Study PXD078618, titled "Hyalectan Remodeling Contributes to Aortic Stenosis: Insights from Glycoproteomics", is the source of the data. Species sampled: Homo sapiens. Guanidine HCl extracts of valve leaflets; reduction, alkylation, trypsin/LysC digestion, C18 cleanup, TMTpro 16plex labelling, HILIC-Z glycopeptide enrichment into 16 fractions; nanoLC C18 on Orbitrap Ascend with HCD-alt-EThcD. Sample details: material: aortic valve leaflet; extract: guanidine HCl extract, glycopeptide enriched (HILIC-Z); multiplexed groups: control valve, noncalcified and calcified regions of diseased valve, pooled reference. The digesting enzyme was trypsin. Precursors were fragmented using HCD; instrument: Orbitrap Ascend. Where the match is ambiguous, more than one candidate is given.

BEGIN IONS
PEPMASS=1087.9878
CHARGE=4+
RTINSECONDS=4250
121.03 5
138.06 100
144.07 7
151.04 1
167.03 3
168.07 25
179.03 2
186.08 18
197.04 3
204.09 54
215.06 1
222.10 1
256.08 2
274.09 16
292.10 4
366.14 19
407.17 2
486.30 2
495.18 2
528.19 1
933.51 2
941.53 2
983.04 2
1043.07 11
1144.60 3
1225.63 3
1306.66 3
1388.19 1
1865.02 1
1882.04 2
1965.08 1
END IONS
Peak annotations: no ion series assigned
Top hit: none found